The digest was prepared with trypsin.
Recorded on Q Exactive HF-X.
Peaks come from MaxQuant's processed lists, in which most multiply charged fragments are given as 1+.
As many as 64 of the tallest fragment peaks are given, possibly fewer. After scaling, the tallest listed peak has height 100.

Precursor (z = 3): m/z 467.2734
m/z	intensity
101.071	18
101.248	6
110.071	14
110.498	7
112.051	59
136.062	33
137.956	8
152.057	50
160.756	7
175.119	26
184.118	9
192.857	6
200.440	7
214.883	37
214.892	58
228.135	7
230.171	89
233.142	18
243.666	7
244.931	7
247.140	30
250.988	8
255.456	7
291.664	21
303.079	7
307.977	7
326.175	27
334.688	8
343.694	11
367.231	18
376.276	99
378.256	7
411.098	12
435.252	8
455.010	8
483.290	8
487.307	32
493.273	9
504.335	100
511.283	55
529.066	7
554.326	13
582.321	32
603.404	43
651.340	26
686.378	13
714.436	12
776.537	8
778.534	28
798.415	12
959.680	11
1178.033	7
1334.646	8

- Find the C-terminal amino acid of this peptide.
  Lysine (K).

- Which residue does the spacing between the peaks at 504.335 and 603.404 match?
  Gap of 99.069 observed, consistent with residue mass 99.068 for valine (V).

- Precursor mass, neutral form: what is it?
  From (m/z − 1.00728) × 3 we get 1398.798 Da.

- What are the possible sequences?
  [TMT6plex]-HGSASQVQK[TMT6plex] (99%)

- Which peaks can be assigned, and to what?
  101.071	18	immonium Q
101.248	6	?
110.071	14	immonium H
110.498	7	?
112.051	59	?
136.062	33	?
137.956	8	?
152.057	50	?
160.756	7	?
175.119	26	?
184.118	9	b1^2
192.857	6	?
200.440	7	?
214.883	37	?
214.892	58	?
228.135	7	internal QV
230.171	89	whole tag
233.142	18	?
243.666	7	?
244.931	7	?
247.140	30	b3-18^2
250.988	8	?
255.456	7	?
291.664	21	b4^2
303.079	7	?
307.977	7	?
326.175	27	b5-18^2
334.688	8	?
343.694	11	?
367.231	18	b1
376.276	99	y1
378.256	7	?
411.098	12	?
435.252	8	?
455.010	8	?
483.290	8	a3
487.307	32	y2-17
493.273	9	b3-18
504.335	100	y2
511.283	55	b3
529.066	7	?
554.326	13	a4
582.321	32	b4
603.404	43	y3
651.340	26	b5-18
686.378	13	?
714.436	12	y4-17
776.537	8	?
778.534	28	?
798.415	12	?
959.680	11	?
1178.033	7	?
1334.646	8	?

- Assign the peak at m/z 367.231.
  The ion at m/z 367.231 is b1, corresponding to the first residue (H), charge 1+.

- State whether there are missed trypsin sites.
  None.

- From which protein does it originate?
  Neurofibromin (NF1, P21359), residues 2815 to 2823.

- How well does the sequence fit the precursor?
  The m/z should be 467.2734 in theory, so the error is -0.1 ppm.